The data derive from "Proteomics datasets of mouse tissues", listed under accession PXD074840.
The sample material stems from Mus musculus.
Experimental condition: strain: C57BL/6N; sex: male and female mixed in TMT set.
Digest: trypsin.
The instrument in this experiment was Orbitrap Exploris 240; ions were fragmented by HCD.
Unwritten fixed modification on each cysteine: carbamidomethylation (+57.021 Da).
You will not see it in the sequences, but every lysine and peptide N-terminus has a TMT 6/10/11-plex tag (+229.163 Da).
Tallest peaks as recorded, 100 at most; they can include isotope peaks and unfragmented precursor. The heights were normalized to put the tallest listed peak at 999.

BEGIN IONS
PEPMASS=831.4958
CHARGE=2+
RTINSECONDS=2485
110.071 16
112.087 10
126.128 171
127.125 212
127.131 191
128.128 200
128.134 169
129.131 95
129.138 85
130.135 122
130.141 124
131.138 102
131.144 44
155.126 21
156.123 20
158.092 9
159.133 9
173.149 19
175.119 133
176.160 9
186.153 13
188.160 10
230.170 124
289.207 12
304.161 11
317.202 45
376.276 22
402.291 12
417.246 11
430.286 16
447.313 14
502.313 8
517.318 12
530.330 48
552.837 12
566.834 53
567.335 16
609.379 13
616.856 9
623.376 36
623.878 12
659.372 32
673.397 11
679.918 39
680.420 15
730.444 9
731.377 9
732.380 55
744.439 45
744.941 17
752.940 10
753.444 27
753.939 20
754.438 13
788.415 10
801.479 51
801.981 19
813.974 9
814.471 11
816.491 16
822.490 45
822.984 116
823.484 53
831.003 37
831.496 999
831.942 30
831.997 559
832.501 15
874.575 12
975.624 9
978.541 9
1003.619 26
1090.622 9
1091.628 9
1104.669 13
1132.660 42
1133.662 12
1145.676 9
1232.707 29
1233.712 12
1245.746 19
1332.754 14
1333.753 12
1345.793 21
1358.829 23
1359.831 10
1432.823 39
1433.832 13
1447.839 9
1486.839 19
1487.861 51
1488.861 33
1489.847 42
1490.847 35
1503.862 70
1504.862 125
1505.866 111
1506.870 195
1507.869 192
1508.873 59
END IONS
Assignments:
imm(R-17)	112.087
reporter ion	126.128
reporter ion	127.125
reporter ion	127.131
reporter ion	128.128
reporter ion	128.134
reporter ion	129.131
reporter ion	129.138
reporter ion	130.135
reporter ion	130.141
reporter ion	131.138
reporter ion	131.144
y(1)-17	158.092
y(1)	175.119
intact tag	230.170
a(1)	289.207
y(2)	304.161
b(1)	317.202
a(2)	402.291
y(3)	417.246
b(2)	430.286
b(5)(2+)	502.313
b(3)	517.318
y(4)	530.330
b(6)(2+)	566.834
b(6)(2+) M+1	567.335
y(8)(2+)	616.856
b(7)(2+)	623.376
b(7)(2+) M+1	623.878
y(5)	659.372
y(9)(2+)	673.397
b(8)(2+)	679.918
b(8)(2+) M+1	680.420
b(9)(2+)	744.439
b(9)(2+) M+1	744.941
y(6)	788.415
parent-18(2+)	822.490
parent-17(2+)	822.984
parent-17(2+) M+1	823.484
parent(2+)	831.496
parent(2+) M+1	831.997
parent(2+) M+2	832.501
b(4)	874.575
a(5)	975.624
b(5)	1003.619
a(6)	1104.669
b(6)	1132.660
b(6) M+1	1133.662
y(7)	1145.676
y(8)	1232.707
y(8) M+1	1233.712
b(7)	1245.746
y(9)	1345.793
b(8)	1358.829
b(8) M+1	1359.831
b(9)	1487.861
b(9) M+1	1488.861
Suggested sequence: SISKEEILER
Assignment confidence: 99%
Mods: only the fixed ones | Chemical formula: C67[13C]8H130N16[15N]2O23 | Monoisotopic mass: 1660.9765 Da | Mass error: +0.3 ppm | Backbone bonds with an ion: 9 of 9 | Organism: Mus musculus | Observed mass: 1660.977 Da | Residues whose order the peaks leave open: none